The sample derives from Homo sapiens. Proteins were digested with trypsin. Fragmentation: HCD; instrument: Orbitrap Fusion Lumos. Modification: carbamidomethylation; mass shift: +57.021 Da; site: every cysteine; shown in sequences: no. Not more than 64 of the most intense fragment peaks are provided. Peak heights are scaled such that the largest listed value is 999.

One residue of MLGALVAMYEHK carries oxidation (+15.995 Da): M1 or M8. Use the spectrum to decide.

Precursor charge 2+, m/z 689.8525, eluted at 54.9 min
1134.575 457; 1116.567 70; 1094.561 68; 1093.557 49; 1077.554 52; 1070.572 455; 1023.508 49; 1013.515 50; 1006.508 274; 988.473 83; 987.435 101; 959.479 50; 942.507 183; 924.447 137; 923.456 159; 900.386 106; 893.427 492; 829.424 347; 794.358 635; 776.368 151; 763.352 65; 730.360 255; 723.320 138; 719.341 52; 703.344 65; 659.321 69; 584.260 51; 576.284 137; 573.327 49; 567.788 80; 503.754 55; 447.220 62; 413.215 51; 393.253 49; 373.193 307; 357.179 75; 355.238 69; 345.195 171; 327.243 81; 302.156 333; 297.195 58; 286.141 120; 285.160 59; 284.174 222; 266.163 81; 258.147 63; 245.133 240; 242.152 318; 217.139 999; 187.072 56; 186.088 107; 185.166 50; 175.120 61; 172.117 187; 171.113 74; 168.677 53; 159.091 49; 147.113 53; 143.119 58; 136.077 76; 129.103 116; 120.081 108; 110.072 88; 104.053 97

Site assignment: M8 (MLGALVAM(ox)YEHK). Putting the modification on M8 matches y6 at 794.358, y7 at 893.427 and y10 at 1134.575; putting it on M1 does not.

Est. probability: 0.99
Peak assignments: 147.113 -> y1; 284.174 -> y2; 413.215 -> y3; 576.284 -> y4; 723.320 -> y5; 794.358 -> y6; 893.427 -> y7; 447.220 -> y7(2+); 1006.508 -> y8; 503.754 -> y8(2+); 1077.554 -> y9; 1134.575 -> y10; 567.788 -> y10(2+); 245.133 -> b2; 302.156 -> b3; 373.193 -> b4; 129.103 -> y1-H2O; 266.163 -> y2-H2O; 659.321 -> y5-CH4SO; 730.360 -> y6-CH4SO; 829.424 -> y7-CH4SO; 942.507 -> y8-CH4SO; 1070.572 -> y10-CH4SO; 1116.567 -> y10-H2O; 217.139 -> a2; 143.119 -> int. LG-CO; 171.113 -> int. LG; 242.152 -> int. LGA; 355.238 -> int. LGAL; 104.053 -> imm. M; 110.072 -> imm. H; 136.077 -> imm. Y